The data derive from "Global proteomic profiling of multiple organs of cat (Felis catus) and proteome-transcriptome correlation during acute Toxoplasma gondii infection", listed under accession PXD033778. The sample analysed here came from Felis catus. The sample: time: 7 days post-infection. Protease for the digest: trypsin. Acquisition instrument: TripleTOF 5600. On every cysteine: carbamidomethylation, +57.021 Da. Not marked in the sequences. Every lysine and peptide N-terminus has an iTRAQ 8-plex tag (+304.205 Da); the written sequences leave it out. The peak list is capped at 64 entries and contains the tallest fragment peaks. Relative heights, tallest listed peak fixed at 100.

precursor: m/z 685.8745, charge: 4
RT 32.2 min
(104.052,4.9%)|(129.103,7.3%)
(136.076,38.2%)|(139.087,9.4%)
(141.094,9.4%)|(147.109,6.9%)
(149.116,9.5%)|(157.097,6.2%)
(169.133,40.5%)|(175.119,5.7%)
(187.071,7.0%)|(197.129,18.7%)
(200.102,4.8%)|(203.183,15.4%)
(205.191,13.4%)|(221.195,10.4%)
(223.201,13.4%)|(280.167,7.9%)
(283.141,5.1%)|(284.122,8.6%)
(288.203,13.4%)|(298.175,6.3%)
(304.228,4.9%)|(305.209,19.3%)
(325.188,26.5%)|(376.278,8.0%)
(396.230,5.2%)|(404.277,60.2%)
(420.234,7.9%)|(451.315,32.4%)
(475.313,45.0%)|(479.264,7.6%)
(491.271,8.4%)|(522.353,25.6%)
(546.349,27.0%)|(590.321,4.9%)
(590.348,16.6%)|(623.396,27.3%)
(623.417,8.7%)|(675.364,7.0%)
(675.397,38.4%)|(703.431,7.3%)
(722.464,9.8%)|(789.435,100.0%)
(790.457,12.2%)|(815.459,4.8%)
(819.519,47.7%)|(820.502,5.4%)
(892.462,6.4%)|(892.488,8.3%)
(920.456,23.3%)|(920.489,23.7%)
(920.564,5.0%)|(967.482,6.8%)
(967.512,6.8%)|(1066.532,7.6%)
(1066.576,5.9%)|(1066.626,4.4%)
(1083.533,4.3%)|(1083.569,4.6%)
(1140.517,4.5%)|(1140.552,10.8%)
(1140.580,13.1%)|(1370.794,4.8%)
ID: VAAENMYGVGEPVQATPVTAK (0.99)
Molecular formula: C107[13C]14H198N30[15N]2O37S; Theoretical neutral mass: 2739.4727 Da; Bond coverage: 13 of 20; Species: Felis catus; Order not fixed by the main ion series: M6-Y7, V9-A15
Peaks accounted for:
ion	m/z
imm M	104.052
int. GV-CO	129.103
imm Y	136.076
int. GV	157.097
int. GE	187.071
int. QA	200.102
int. GEP	284.122
int. TPV	298.175
whole tag	305.209
a1	376.278
b1	404.277
y1	451.315
b2	475.313
y2	522.353
b3	546.349
y3	623.396
b4	675.397
y4	722.464
b5	789.435
y5	819.519
y6	920.564
y16-H2O++	967.512
b7	1083.533
b8	1140.552